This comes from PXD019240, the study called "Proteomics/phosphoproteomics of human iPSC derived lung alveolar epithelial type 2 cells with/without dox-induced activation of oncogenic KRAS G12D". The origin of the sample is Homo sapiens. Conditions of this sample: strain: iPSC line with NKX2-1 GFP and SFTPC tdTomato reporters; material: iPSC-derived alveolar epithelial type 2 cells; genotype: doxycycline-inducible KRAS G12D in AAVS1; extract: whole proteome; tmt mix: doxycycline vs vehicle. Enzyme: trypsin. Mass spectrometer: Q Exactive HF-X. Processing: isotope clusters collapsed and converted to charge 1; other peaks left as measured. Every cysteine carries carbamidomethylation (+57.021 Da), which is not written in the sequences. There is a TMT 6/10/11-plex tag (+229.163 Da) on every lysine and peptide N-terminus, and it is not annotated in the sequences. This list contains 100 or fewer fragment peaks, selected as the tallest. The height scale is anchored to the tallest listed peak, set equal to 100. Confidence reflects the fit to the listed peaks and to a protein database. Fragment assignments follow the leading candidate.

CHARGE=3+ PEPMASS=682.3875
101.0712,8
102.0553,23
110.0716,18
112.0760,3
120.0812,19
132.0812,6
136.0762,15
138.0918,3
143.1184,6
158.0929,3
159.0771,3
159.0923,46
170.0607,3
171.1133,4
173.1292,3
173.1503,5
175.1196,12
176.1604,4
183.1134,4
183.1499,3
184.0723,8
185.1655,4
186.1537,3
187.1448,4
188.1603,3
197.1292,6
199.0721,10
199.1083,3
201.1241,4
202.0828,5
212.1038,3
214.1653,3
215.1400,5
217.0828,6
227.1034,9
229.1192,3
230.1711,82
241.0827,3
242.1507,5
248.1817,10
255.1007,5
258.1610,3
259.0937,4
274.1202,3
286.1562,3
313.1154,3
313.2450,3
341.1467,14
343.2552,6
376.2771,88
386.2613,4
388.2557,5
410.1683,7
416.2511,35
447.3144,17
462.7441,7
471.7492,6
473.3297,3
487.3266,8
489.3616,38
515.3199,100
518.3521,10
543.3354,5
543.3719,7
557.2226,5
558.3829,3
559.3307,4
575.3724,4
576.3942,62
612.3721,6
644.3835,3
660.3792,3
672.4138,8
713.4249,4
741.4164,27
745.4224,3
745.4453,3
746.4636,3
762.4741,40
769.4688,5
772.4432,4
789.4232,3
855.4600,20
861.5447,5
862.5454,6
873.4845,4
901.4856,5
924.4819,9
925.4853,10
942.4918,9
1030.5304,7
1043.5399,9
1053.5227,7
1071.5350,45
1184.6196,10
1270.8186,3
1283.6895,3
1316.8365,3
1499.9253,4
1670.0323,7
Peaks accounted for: y1 (376.2771), y2 (489.3616), y3 (576.3942), y4 (762.4741), y5 (861.5447), b1 (416.2511), b2 (515.3199), b3 (612.3721), b4 (741.4164), b5 (855.4600), b6 (942.4918), b7 (1071.5350), b8 (1184.6196), b9 (1283.6895), y3-H2O (558.3829), y4-NH3 (745.4453), y7-H2O++ (543.3354), b6-H2O (924.4819), b7-H2O (1053.5227), a1 (388.2557), a2 (487.3266), a4 (713.4249), a7 (1043.5399), int(SI-CO) (173.1292), int(SI-H2O) (183.1134), int(NS-H2O) (184.0723), int(VP) (197.1292), int(SE-H2O) (199.0721), int(PE-CO) (199.1083), int(SI) (201.1241), int(NS) (202.0828), int(SE) (217.0828), int(PE) (227.1034), int(VW-CO) (258.1610), int(WS) (274.1202), int(VW) (286.1562), int(PEN) (341.1467), int(PENSE) (557.2226), imm E (102.0553), imm W (159.0923), cleaved tag (230.1711), b6-H2O 13C (925.4853)
Candidate peptides:
1. WVPENSEIVWSIK (99%)
Monoisotopic mass: 2044.1399 Da | Mass error: +0.4 ppm | Intensity explained: 71% | Bond coverage: 12 of 12 | Species: Homo sapiens | Neutral mass: 2044.141 Da